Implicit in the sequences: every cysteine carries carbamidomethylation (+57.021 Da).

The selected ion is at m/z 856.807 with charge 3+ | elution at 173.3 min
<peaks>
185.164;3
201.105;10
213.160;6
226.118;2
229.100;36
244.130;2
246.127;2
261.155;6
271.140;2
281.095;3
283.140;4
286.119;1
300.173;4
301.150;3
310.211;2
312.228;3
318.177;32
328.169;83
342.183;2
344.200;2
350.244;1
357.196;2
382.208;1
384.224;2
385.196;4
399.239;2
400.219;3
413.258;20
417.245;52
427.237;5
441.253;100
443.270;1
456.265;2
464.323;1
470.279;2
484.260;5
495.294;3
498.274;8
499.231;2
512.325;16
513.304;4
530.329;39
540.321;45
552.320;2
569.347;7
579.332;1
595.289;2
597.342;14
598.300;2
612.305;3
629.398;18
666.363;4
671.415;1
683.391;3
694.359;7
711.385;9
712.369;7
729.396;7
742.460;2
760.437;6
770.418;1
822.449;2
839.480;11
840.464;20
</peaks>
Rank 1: EPLPSGTLAFDIGTGTGVLAALLAQR, 60%
Precursor neutral mass: 2567.399 Da
Ion assignments: y4-NH3 = 470.279 | y7 = 742.460 | y6 = 671.415

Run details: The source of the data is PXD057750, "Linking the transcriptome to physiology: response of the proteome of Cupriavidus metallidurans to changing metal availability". The sample was sourced from Cupriavidus metallidurans CH34. The sample: medium: Tris-buffered mineral salt medium with sodium gluconate. Protein cleavage by trypsin. Instrument: Orbitrap Exploris 480; fragmentation: HCD.